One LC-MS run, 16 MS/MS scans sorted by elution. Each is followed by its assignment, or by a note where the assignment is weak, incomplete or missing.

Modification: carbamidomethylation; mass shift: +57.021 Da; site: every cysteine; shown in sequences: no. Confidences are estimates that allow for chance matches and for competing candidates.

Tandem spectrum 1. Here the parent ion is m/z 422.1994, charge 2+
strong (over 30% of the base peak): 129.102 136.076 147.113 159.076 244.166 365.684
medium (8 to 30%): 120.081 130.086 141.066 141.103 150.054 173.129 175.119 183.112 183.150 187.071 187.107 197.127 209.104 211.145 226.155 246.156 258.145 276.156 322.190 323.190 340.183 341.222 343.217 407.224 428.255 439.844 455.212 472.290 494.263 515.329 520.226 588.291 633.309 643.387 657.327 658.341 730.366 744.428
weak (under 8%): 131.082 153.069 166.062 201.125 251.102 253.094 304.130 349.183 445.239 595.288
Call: DAYSYPK (0.99)
PTMs: none
Precursor mass error: +3.8 ppm
Fragment assignments:
ion	m/z
Imm-Y	136.076
y2+	244.166
a2+	159.076
y1-H2O+	129.102
y1+	147.113
y5+	657.327
y4+	494.263
y1-NH3+	130.086
b2+	187.071
y2-H2O+	226.155
y3+	407.224

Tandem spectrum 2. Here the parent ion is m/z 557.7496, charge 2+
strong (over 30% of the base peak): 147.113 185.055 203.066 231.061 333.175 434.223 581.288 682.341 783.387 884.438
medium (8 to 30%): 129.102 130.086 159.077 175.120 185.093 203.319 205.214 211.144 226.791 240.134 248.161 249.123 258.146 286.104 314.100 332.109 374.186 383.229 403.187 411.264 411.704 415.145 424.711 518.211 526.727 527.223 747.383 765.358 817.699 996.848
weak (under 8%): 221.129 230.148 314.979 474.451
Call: DDTTTFTGEK (0.99)
PTMs: none
Precursor mass error: +1.8 ppm
Fragment assignments:
ion	m/z
y6+	682.341
y7+	783.387
b2+	231.061
a2+	203.066
y4+	434.223
y5+	581.288
y3+	333.175
y1+	147.113
y8+	884.438
y1-H2O+	129.102
b3-H2O+	314.100
y1-NH3+	130.086
TG internal	159.077
y2-H2O+	258.146
TF internal	249.123
b4-H2O+	415.145
b3+	332.109
TF-CO internal	221.129

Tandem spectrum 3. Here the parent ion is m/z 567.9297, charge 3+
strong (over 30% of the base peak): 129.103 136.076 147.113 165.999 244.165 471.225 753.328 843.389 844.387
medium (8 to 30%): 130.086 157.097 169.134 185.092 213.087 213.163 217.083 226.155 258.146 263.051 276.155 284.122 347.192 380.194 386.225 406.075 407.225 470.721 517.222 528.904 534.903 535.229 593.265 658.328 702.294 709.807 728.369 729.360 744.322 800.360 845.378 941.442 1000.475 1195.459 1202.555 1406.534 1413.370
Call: VPSSESDSLNHW[Oxidation]AEK (0.60); or VPSSESDSLNH[Oxidation]WAEK (0.15)
Same sequence; the site is what is uncertain.
Fragment assignments (best match):
ion	m/z
y1+	147.113
y13++	753.328
y1-H2O+	129.103
y3+	347.192
y13-H2O++	744.322
y10+	1202.555
y1-NH3+	130.086
y2-H2O+	258.146
y12++	709.807
y2+	276.155
y14+++	534.903
y6+	800.360
b7+	702.294
a2+	169.134
y8+	1000.475
y10-NH3++	593.265

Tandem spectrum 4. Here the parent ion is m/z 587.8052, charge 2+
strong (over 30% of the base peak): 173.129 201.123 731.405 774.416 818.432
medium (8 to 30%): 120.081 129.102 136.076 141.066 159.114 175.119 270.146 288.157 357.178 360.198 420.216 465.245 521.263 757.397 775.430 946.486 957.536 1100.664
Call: DLQSPITSGTR (0.99)
PTMs: none
Precursor mass error: -2.7 ppm
Fragment assignments:
ion	m/z
a2+	201.123
y7+	731.405
y8+	818.432
y1+	175.119
y9+	946.486
b3+	357.178
y5+	521.263
y4+	420.216
y9-NH3++	465.245

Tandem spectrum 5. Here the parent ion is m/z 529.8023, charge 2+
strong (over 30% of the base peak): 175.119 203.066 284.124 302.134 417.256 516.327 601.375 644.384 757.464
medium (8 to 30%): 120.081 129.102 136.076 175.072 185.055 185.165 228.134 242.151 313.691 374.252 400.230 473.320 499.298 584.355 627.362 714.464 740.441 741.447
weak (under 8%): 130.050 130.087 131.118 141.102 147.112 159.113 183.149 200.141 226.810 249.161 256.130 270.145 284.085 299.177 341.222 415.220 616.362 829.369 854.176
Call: DSVLQVAK[Carbamyl]R (0.90)
PTMs: carbamylation on K8
Precursor mass error: +1.9 ppm
Fragment assignments:
ion	m/z
b3-H2O+	284.124
y5+	644.384
y4+	516.327
y6+	757.464
b3+	302.134
b2+	203.066
y1+	175.119
y3+	417.256
y5-NH3+	627.362
a2+	175.072
y6-NH3+	740.441
LQ internal	242.151
y4-NH3+	499.298
b2-H2O+	185.055
QV internal	228.134
y3-NH3+	400.230
b4+	415.220
QV-CO internal	200.141

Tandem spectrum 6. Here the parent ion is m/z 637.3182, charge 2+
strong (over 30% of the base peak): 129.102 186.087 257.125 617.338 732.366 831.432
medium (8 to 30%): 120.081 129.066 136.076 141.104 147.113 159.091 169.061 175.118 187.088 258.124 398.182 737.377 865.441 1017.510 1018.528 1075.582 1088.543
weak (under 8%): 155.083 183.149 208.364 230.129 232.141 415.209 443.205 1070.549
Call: GQAWVN[Deamidated]GQSIGR (0.99)
PTMs: deamidation on N6
Precursor mass error: +0.6 ppm
Fragment assignments:
ion	m/z
y7+	732.366
y8+	831.432
b2+	186.087
b3+	257.125
y6+	617.338
y10+	1088.543
y9+	1017.510
AW internal	258.124
b2-NH3+	169.061
Imm-W	159.091
y1+	175.118
b2+ 13C	187.088
y2+	232.141
b4+	443.205
a4+	415.209
y10-H2O+	1070.549
AW-CO internal	230.129

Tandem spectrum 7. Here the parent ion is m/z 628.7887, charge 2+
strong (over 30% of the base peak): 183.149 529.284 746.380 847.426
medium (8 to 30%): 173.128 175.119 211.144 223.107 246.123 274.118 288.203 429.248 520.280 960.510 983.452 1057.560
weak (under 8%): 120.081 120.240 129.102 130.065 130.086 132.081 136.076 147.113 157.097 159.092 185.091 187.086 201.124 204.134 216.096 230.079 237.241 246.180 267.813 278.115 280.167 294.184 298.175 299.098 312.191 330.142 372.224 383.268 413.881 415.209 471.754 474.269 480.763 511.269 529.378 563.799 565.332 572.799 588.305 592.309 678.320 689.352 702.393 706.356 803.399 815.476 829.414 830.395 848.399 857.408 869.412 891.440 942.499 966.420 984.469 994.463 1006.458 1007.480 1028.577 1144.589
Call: SWNYNYGPAGK (0.90)
PTMs: none
Precursor mass error: +0.5 ppm
Fragment assignments:
ion	m/z
a2+	246.123
b2+	274.118
y5+	429.248
y9+	983.452
y6+	592.309
y4+	372.224
Imm-Y	136.076
y7+	706.356
y1+	147.113
y8+	869.412
y2+	204.134
y1-H2O+	129.102
y1-NH3+	130.086
Imm-W	159.092

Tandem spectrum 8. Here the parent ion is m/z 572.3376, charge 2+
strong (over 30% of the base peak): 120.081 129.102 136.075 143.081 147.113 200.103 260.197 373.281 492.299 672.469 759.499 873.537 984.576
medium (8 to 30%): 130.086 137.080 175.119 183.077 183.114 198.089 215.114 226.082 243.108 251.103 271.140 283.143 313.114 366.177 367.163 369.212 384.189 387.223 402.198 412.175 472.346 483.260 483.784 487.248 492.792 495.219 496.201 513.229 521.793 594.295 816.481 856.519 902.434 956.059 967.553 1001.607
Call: AAQNSVTVLLK (0.99)
PTMs: none
Precursor mass error: -4.6 ppm
Fragment assignments:
ion	m/z
y8+	873.537
b2+	143.081
y1+	147.113
y7+	759.499
y1-H2O+	129.102
y9-H2O++	492.299
y2+	260.197
y3+	373.281
y9-NH3+	984.576
y6+	672.469
AQ internal	200.103
y4+	472.346
y1-NH3+	130.086
y8-NH3+	856.519
QN internal	243.108
b3+	271.140
y9-NH3++	492.792
NSVT internal	402.198
SVTV internal	387.223
y9+	1001.607
QN-CO internal	215.114

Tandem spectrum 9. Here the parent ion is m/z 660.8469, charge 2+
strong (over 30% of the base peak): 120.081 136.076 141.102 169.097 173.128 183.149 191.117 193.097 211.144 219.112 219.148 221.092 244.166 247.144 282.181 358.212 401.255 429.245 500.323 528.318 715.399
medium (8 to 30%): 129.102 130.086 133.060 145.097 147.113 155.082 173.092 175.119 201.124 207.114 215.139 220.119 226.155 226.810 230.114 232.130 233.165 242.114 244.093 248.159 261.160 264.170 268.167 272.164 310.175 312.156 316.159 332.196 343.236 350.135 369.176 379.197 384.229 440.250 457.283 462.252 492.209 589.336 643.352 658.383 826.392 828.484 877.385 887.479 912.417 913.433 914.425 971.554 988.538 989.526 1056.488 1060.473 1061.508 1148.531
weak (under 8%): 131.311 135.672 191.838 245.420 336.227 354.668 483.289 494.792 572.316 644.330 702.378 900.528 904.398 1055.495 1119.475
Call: GYEAALGPVDVTK isolated at M+1 (0.90)
PTMs: none
Fragment assignments:
ion	m/z
a2+	193.097
Imm-Y	136.076
y7+	715.399
b2+	221.092
y1-H2O+	129.102
y8+	828.484
y1+	147.113
y6+	658.383
y2+	248.159
b3+	350.135
y4+	462.252
y1-NH3+	130.086
b5+	492.209

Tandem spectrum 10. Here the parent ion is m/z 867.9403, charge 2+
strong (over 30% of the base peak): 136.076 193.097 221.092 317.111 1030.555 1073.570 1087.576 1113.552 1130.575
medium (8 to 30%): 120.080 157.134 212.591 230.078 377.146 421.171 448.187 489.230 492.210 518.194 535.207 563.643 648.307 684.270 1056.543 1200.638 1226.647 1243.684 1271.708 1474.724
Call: not identified

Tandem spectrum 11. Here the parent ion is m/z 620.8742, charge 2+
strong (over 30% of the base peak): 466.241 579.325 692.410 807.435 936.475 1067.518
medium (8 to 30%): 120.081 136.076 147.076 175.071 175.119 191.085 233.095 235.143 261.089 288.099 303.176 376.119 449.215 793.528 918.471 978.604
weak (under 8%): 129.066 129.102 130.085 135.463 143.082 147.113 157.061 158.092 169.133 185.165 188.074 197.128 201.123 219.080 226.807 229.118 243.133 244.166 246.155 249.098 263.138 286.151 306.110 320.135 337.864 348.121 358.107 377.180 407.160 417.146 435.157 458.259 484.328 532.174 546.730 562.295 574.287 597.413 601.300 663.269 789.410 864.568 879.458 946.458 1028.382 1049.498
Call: YVNAPVIVIPR (0.60)
Fragment assignments:
ion	m/z
Imm-Y	136.076
y1+	175.119
y7+	793.528
y9+	978.604
a2+	235.143
b2+	263.138
y1-NH3+	158.092
b3+	377.180
y8+	864.568
y5+	597.413
y4+	484.328

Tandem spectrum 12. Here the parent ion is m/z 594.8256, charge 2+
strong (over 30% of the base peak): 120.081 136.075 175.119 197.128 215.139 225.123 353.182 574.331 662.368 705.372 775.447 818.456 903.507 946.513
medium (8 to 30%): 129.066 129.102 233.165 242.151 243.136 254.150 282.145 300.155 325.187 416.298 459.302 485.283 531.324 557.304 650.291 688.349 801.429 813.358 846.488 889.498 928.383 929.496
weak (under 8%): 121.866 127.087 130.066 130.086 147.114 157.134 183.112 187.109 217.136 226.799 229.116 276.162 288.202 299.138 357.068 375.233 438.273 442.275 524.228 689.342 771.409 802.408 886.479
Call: ELGALMDK[Carbamyl]IR (0.90)
PTMs: carbamylation on K8
Precursor mass error: +2.9 ppm
Fragment assignments:
ion	m/z
a2+	215.139
y5+	705.372
b2-H2O+	225.123
b4-H2O+	353.182
y8+	946.513
y4+	574.331
y1+	175.119
y6+	818.456
y5-NH3+	688.349
y8-NH3+	929.496
y6-NH3+	801.429
b3-H2O+	282.145
b3+	300.155
LGA internal	242.151
b2+	243.136
y4-NH3+	557.304
y3+	459.302
GA internal	129.066
y7+	889.498
y2+	288.202
y3-NH3+	442.275

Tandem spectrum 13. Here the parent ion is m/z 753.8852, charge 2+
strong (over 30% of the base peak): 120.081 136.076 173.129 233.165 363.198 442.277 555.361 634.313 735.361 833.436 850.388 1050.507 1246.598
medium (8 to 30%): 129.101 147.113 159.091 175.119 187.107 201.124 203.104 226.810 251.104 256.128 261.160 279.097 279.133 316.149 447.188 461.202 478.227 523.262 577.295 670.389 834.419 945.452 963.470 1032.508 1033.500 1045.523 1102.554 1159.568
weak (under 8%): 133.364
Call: FLSGGPDYDIPLGR (0.99)
PTMs: none
Precursor mass error: +2.9 ppm
Fragment assignments:
ion	m/z
Imm-F	120.081
y12+	1246.598
y4+	442.277
a2+	233.165
y5+	555.361
Imm-Y	136.076
LS-CO internal	173.129
y7+	833.436
y11+	1159.568
LS internal	201.124
y1+	175.119
y6+	670.389
y9+	1045.523
y10+	1102.554
DY internal	279.097
b2+	261.160
y9++	523.262
DY-CO internal	251.104

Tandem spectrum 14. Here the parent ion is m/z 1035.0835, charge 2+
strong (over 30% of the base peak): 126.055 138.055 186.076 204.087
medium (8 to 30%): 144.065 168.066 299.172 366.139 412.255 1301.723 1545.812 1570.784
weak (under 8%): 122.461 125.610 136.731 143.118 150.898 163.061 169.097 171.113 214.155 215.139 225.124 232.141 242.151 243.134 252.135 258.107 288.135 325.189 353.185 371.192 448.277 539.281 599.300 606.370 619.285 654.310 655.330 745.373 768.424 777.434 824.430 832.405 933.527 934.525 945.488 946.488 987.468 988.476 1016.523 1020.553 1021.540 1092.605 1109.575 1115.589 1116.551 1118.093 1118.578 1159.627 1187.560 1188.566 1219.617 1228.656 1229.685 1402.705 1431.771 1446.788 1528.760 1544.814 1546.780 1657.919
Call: AVQLINEPLASGVSLETVTK (0.90)
PTMs: none
Precursor mass error: +5.2 ppm
Fragment assignments:
ion	m/z
b3+	299.172
y13+	1301.723
b4+	412.255
y15+ 13C	1545.812
y15+	1544.814
b2+	171.113
y10+	1020.553
b7+	768.424
y7+	777.434
y4+	448.277
y9+	933.527
a2+	143.118

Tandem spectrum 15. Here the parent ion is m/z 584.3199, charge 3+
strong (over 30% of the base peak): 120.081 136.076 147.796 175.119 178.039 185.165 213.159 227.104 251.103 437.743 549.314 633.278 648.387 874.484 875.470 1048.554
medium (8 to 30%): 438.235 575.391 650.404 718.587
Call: VIVN[Deamidated]YISSPEVNFLR (0.65); or VIVNYISSPEVNFLR isolated at M+1 (0.25)
A deamidated peptide is hard to tell from a heavier isotope of the unmodified one.
Fragment assignments (best match):
ion	m/z
Imm-Y	136.076
Imm-F	120.081
y5+	648.387
y7++	437.743
y7+	874.484
y1+	175.119
a2+	185.165
y4+	549.314
y9+	1048.554
b2+	213.159
PE internal	227.104

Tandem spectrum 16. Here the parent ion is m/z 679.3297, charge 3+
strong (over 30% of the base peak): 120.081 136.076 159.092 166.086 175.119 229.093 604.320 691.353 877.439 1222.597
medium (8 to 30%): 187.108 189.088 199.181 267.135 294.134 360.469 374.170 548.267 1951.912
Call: NNLDENILMTWSGIQMR isolated at M+1 (0.85)
PTMs: none
Fragment assignments:
ion	m/z
y6+	691.353
Imm-W	159.092
y7+	877.439
b2+	229.093
y5+	604.320
y1+	175.119
y10+	1222.597

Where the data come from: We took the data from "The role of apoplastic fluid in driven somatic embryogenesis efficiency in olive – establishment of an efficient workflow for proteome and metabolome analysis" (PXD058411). The sample was prepared from Olea europaea subsp. europaea. Conditioned medium centrifuged, filtered (0.45/0.22 µm), lyophilized, TCA/acetone precipitated (or loaded directly), S-Trap trypsin digestion, C18 StageTip cleanup; nanoLC on 50 cm C18, 90 min gradient, Orbitrap Exploris 240 positive DDA top20 HCD. Recorded for this sample: strain: cultivar Galega vulgar, embryogenic line; material: conditioned culture medium (secretome). Digestion: trypsin. Run on Orbitrap Exploris 240.